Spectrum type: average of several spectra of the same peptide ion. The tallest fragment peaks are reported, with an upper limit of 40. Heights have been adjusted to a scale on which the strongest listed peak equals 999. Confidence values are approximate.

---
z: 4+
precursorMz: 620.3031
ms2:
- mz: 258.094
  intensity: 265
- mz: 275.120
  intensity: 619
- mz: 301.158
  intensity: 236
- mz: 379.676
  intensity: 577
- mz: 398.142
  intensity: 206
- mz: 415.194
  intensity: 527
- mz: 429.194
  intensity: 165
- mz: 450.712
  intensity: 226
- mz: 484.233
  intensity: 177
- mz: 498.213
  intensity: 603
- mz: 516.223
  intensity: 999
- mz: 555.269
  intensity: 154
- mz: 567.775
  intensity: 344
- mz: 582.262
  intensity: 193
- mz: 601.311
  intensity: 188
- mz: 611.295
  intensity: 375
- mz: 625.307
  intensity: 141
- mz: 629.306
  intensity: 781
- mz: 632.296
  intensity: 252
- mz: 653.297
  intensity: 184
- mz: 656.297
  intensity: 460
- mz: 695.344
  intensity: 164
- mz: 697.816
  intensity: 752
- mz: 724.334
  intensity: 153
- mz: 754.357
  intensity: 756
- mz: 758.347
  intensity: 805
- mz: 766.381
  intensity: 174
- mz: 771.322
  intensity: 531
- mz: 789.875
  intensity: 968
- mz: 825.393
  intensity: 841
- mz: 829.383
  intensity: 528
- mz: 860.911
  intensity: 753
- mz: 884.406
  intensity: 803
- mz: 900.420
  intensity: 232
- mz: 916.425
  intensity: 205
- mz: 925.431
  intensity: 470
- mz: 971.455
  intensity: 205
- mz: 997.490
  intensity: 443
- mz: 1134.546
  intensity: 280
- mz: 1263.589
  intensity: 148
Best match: HHPGSIEAAAIMEHILDGSSFMK
P(correct): 0.99
Theoretical neutral mass: 2477.1831 Da; Share of listed intensity explained: 91%; Bond coverage: 15 of 22
Annotation:
  656.297 y6
  771.322 y7 +D
  884.406 y8 +L
  997.490 y9 +I
  1134.546 y10 +H
  567.775 y10(2+)
  1263.589 y11 +E
  632.296 y11(2+)
  697.816 y12(2+) +M
  754.357 y13(2+) +I
  789.875 y14(2+) +A
  825.393 y15(2+) +A
  860.911 y16(2+) +A
  925.431 y17(2+) +E
  275.120 b2 +HH
  429.194 b4 +PG
  516.223 b5 +S
  629.306 b6 +I
  758.347 b7 +E
  379.676 b7(2+)
  829.383 b8 +A
  415.194 b8(2+)
  900.420 b9 +A
  450.712 b9(2+)
  971.455 b10 +A
  916.425 y17-18(2+)
  498.213 b5-18
  611.295 b6-18
  601.311 a6
  398.142 int. MEH
  484.233 int. PGSIE
  555.269 int. PGSIEA

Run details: Derived from Zea mays. Fragment ions were generated by CID.